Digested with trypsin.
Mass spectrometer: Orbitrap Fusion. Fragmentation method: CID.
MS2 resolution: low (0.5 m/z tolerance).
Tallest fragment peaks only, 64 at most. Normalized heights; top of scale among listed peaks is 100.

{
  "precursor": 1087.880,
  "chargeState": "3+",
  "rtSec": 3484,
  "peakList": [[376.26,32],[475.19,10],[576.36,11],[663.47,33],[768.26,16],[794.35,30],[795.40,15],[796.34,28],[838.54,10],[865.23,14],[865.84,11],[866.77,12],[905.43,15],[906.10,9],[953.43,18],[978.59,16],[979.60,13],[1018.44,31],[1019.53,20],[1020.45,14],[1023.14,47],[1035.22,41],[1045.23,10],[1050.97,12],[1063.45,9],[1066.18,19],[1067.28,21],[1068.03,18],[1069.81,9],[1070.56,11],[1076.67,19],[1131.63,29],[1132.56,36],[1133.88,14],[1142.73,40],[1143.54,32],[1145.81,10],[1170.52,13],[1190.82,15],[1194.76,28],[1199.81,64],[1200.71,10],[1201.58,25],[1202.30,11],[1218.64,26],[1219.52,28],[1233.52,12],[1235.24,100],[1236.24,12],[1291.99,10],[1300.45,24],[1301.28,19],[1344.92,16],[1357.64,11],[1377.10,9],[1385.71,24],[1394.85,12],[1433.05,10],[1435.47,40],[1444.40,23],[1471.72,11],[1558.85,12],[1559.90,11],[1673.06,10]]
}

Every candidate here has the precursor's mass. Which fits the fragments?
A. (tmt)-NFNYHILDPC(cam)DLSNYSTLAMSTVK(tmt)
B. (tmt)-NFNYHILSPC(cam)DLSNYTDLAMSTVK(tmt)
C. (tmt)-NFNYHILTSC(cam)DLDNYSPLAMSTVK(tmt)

B, peptide (tmt)-NFNYHILSPC(cam)DLSNYTDLAMSTVK(tmt). Series b and y, matched ions: 16 for A, 22 for B and 16 for C.

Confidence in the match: secure
Peak identities: y1 376.26, y2 475.19, y3 576.36, y4 663.47, b4 768.26, y5 794.35, y5 13C 795.40, b5 905.43, b14++ 953.43, y7 978.59, y7 13C 979.60, b6 1018.44, b6 13C 1019.53, y17++ 1066.18, b7 1131.63, b17++ 1142.73, y9 1194.76, b8-NH3 1201.58, b8 1218.64, b20++ 1300.45, y10 1357.64, y11 1471.72, y12 1558.85, y12 13C 1559.90